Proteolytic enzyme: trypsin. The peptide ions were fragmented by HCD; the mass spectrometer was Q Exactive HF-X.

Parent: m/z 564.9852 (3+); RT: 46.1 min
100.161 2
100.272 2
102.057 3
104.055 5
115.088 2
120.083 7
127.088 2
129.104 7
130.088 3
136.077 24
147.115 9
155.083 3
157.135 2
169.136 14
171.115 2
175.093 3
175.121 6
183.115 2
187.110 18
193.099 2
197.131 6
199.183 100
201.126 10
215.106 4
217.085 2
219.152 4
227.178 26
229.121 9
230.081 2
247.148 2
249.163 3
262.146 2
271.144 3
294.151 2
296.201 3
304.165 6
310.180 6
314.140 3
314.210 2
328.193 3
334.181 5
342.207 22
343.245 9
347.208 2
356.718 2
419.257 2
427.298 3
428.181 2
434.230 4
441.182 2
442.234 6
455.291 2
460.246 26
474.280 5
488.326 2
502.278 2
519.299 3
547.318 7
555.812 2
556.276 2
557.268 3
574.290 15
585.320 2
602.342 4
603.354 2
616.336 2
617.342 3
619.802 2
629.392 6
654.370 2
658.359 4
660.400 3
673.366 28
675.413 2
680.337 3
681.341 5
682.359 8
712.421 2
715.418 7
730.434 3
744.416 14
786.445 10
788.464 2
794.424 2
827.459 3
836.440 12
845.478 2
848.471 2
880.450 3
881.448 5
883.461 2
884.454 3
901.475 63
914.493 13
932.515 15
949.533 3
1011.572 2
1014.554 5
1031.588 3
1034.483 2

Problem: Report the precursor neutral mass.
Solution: First m/z − 1.00728, then × 3: 1691.934 Da.

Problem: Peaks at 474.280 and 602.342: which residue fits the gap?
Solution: That is a gap of 128.062, so it matches glutamine (Q) (residue mass 128.059).

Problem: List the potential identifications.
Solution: KINYYPGIAAQMPVK
ID confidence: 0.99

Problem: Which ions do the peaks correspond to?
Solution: 104.055 [imm(M)] | 129.104 [y1-H2O] | 130.088 [y1-NH3] | 136.077 [imm(Y)] | 147.115 [y1] | 474.280 [y4] | 502.278 [b4-NH3] | 519.299 [b4] | 585.320 [y5-NH3] | 602.342 [y5] | 654.370 [a5] | 682.359 [b5] | 744.416 [y7] | 836.440 [b7] | 949.533 [b8] | 1011.572 [y10]
Probable second peptide in the scan: LIDIVNPTDK (2+), giving 227.178 [b2] | 342.207 [b3] | 455.291 [b4] | 460.246 [y4] | 574.290 [y5] | 786.445 [y7] | 901.475 [y8] | 1014.554 [y9]